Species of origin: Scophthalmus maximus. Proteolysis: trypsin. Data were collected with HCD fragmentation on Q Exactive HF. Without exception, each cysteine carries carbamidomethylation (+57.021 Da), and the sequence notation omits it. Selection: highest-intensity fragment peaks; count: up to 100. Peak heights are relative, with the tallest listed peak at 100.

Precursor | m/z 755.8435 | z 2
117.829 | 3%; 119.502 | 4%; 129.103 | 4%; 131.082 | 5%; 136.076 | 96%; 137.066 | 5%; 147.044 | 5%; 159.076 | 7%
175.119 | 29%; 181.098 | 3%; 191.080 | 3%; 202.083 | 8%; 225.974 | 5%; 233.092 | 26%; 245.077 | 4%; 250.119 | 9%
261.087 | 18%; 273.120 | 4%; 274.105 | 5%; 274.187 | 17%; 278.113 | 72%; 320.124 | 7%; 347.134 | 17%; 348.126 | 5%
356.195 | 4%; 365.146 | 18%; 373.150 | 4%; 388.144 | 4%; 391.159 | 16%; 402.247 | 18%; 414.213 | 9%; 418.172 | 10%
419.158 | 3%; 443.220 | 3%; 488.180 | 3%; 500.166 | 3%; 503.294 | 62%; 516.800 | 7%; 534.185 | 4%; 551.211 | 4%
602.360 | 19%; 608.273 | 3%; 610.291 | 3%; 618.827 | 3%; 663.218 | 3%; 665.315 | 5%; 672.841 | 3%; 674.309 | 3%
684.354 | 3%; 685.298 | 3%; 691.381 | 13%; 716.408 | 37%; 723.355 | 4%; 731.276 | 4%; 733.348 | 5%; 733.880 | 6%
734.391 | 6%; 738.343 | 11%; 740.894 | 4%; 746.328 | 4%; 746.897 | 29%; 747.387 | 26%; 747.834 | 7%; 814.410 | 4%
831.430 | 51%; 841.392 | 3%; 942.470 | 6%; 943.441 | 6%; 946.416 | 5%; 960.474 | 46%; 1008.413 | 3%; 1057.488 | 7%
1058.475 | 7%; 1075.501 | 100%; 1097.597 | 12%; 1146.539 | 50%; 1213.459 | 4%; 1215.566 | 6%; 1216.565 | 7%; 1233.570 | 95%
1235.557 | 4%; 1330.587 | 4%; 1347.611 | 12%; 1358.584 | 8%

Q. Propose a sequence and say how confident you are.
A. YNSADEDNVTQVR
Reliability: very high
Other possibilities: none close

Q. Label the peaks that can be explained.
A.
internal SA-CO: 131.082
imm(Y): 136.076
internal SA: 159.076
y1: 175.119
internal NS: 202.083
internal DE: 245.077
a2: 250.119
b2-NH3: 261.087
internal NSA: 273.120
internal SAD: 274.105
y2: 274.187
b2: 278.113
b3-H2O: 347.134
b3: 365.146
internal NSAD: 388.144
y3: 402.247
b4-H2O: 418.172
b4-NH3: 419.158
y4: 503.294
b5-NH3: 534.185
b5: 551.211
y5: 602.360
y12++: 674.309
y6: 716.408
y7-NH3: 814.410
y7: 831.430
y8-H2O: 942.470
y8-NH3: 943.441
y8: 960.474
y9-H2O: 1057.488
y9-NH3: 1058.475
y9: 1075.501
y10: 1146.539
y11-H2O: 1215.566
y11-H2O 13C: 1216.565
y11: 1233.570
y12-NH3: 1330.587
y12: 1347.611

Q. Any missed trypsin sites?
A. None.